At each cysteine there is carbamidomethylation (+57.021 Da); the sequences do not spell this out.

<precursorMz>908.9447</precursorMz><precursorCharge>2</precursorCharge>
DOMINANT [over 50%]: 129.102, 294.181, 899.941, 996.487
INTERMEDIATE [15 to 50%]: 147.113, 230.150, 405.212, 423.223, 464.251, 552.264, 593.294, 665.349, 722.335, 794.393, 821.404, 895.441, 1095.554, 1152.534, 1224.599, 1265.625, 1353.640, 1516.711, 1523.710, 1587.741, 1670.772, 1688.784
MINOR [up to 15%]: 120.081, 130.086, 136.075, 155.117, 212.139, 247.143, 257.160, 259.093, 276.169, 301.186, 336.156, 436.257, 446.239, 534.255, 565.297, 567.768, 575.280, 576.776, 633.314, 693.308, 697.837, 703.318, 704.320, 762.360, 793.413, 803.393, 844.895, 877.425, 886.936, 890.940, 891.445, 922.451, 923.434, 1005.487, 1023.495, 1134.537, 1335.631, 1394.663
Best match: KTAYEEVTTELEEFK - high
Modified residues: none | Formula: C81H125N17O30 | Theoretical neutral mass: 1815.8778 Da | Mass error: -1.6 ppm | Matched intensity: 95% | Bonds covered: 14 of 14
Peak labels:
147.113 y1 +K
294.181 y2 +F
423.223 y3 +E
552.264 y4 +E
665.349 y5 +L
794.393 y6 +E
895.441 y7 +T
996.487 y8 +T
1095.554 y9 +V
1224.599 y10 +E
1353.640 y11 +E
1516.711 y12 +Y
1587.741 y13 +A
1688.784 y14 +T
844.895 y14(2+)
230.150 b2 +KT
301.186 b3 +A
464.251 b4 +Y
593.294 b5 +E
722.335 b6 +E
821.404 b7 +V
922.451 b8 +T
1023.495 b9 +T
1152.534 b10 +E
576.776 b10(2+)
1265.625 b11 +L
633.314 b11(2+)
1394.663 b12 +E
697.837 b12(2+)
1523.710 b13 +E
762.360 b13(2+)
1670.772 b14 +F
129.102 y1-H2O
130.086 y1-NH3
276.169 y2-H2O
405.212 y3-H2O
534.255 y4-H2O
877.425 y7-H2O
1335.631 y11-H2O
212.139 b2-H2O
446.239 b4-H2O
575.280 b5-H2O
704.320 b6-H2O
803.393 b7-H2O
1005.487 b9-H2O
1134.537 b10-H2O
567.768 b10-H2O(2+)
436.257 a4
565.297 a5
793.413 a7
899.941 precursor-H2O(2+)
259.093 int. EE
336.156 int. TAY
120.081 imm. F
136.075 imm. Y

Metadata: Experimental condition: run type: standard. The fragments were produced by HCD. No biological sample was used; the peptides were synthesised.